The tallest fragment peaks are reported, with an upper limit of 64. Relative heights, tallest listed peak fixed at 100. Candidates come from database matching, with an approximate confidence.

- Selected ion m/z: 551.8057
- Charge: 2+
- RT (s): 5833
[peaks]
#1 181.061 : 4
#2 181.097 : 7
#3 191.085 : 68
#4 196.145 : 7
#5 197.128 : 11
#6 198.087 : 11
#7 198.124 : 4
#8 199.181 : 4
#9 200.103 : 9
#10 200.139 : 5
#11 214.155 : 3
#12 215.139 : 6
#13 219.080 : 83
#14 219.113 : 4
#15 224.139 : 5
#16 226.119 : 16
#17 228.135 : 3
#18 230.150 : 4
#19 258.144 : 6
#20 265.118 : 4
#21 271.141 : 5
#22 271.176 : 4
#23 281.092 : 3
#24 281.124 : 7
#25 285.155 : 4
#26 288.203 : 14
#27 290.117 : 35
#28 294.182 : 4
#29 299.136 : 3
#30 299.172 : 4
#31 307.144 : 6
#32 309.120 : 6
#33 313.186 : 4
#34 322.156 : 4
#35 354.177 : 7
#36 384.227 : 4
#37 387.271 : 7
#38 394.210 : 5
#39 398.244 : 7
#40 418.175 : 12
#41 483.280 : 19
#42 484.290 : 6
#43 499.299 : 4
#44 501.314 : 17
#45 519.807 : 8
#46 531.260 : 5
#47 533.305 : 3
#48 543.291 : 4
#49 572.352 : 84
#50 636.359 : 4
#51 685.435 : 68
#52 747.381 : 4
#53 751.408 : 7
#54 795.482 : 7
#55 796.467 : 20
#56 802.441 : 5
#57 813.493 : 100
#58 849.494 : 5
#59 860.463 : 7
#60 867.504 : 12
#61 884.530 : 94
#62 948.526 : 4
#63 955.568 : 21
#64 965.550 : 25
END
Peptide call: M(ox)AAQIANVLR (prob. 99%)
Mods: oxidation on M1; Molecular formula: C46H83N15O14S; Monoisotopic mass: 1101.5965 Da; Precursor mass error: +0.3 ppm; Bond coverage: 8 of 9; Organism: Chlorobaculum tepidum; Observed mass: 1101.597 Da; Residues whose order the peaks leave open: L9-R10
Fragment matches:
288.20  y2
387.27  y3
501.31  y4
572.35  y5
685.44  y6
813.49  y7
884.53  y8
955.57  y9
219.08  b2
290.12  b3
418.18  b4
531.26  b5
271.18  y2-NH3
484.29  y4-NH3
796.47  y7-NH3
867.50  y8-NH3
226.12  b3-CH4SO
354.18  b4-CH4SO
751.41  b8-CH4SO
191.09  a2
519.81  precursor-CH4SO++
543.29  precursor-NH3++
200.10  int(AQ)
271.14  int(AAQ)
285.16  int(ANV)
299.17  int(IAN)
313.19  int(AQI)
384.23  int(AAQI)

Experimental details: Taxon: Chlorobaculum tepidum TLS. Sample conditions: material: whole cell lysate; time: 40 hours post incubation. Peptides were produced with trypsin as the protease. The peptide ions were fragmented by HCD.